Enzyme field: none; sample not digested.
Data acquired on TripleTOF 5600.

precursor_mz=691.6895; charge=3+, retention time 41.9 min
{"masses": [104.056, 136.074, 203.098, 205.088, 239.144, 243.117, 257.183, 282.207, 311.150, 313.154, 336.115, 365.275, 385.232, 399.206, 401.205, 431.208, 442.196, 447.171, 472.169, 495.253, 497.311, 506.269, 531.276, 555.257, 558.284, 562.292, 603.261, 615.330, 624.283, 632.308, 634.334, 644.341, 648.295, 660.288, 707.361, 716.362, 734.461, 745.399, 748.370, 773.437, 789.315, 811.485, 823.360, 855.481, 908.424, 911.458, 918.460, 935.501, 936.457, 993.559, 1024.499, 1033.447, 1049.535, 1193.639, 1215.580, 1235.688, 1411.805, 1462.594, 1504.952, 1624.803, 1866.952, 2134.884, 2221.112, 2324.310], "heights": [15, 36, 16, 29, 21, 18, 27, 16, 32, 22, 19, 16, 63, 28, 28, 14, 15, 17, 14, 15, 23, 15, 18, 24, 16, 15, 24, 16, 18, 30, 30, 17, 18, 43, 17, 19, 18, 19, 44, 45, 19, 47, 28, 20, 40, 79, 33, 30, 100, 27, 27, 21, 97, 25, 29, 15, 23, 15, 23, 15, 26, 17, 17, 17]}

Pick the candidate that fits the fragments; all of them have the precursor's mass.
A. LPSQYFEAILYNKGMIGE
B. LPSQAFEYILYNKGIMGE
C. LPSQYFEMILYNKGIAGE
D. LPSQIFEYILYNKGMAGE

Pick B, LPSQAFEYILYNKGIMGE. Number of matched b and y ions: 8 for A, 10 for B, 1 for C and 1 for D.

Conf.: 99%
Explained peaks:
* 104.056 = immonium M
* 136.074 = immonium Y
* 205.088 = y2
* 313.154 = PSQ internal
* 336.115 = y3
* 431.208 = y4-18
* 634.334 = y6
* 644.341 = b6
* 748.370 = y7
* 911.458 = y8
* 918.460 = b8-18
* 936.457 = b8
* 1024.499 = y9
* 1049.535 = b9
* 1624.803 = b14